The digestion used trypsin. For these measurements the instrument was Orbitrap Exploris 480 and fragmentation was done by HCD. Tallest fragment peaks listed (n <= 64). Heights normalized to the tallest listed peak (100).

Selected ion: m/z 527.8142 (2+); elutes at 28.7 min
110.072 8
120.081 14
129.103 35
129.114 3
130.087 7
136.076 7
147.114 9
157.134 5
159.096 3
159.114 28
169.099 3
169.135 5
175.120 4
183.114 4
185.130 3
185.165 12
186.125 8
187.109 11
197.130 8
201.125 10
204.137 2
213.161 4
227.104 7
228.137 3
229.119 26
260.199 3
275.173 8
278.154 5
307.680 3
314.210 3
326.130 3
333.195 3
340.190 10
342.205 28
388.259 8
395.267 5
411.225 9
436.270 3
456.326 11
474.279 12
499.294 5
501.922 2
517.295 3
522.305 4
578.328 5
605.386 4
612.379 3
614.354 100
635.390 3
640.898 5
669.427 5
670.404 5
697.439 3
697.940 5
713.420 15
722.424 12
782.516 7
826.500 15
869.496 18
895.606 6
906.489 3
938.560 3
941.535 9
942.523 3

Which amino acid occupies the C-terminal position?
Lysine, written K.

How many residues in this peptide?
10 residues in total.

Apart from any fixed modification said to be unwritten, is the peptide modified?
Negative.

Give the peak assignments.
[(147.114, "y1"), (204.137, "y2"), (275.173, "y3"), (388.259, "y4"), (517.295, "y5"), (614.354, "y6"), (307.680, "y6^2"), (713.420, "y7"), (826.500, "y8"), (941.535, "y9"), (229.119, "b2"), (342.205, "b3"), (129.103, "y1-H2O"), (130.087, "y1-NH3"), (187.109, "y2-NH3"), (499.294, "y5-H2O"), (201.125, "a2"), (314.210, "a3"), (157.134, "internal LA-CO"), (169.135, "internal VP-CO"), (185.130, "internal LA"), (185.165, "internal LV-CO"), (197.130, "internal VP"), (213.161, "internal LV"), (227.104, "internal PE"), (340.190, "internal PEL"), (411.225, "internal PELA")]

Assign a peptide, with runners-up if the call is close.
LDLVPELAGK
Estimated confidence: 0.99
Probable second peptide in the scan: GKFSLSFLR, 2+, precursor 527.81. Ions: y1 175.120, b2 186.125, b3 333.195, y4 522.305, y5 635.390, y6 722.424, y7 869.496